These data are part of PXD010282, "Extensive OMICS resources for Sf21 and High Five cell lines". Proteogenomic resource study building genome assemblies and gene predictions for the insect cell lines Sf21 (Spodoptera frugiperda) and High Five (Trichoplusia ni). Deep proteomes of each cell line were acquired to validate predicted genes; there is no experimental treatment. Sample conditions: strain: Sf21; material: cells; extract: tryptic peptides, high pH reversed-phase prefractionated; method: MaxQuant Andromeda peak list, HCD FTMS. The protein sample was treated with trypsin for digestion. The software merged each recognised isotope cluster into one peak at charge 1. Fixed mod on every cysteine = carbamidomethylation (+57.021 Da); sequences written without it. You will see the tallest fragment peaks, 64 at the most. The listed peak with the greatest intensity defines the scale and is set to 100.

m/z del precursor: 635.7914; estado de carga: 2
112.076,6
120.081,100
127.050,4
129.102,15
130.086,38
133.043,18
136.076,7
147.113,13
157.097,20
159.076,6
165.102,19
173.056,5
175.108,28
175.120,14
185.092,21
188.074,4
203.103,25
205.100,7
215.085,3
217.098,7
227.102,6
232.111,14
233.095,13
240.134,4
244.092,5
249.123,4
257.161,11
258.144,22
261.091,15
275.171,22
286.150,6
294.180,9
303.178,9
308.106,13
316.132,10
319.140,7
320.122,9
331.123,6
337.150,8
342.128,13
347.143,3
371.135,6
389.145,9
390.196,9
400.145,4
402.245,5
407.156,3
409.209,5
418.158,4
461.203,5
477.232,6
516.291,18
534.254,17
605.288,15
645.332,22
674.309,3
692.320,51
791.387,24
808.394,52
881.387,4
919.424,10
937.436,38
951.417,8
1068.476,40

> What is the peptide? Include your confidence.
TTMEYENVQR - 0.99

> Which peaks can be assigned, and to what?
Y immonium at 136.076 | a2 at 175.108 | y1 at 175.120 | b2-H2O at 185.092 | b2 at 203.103 | y2-NH3 at 286.150 | y2 at 303.178 | b3-H2O at 316.132 | internal YEN-H2O at 389.145 | y3 at 402.245 | internal YEN at 407.156 | y4 at 516.291 | y5 at 645.332 | y6 at 808.394 | y7-H2O at 919.424 | y7 at 937.436 | y8 at 1068.476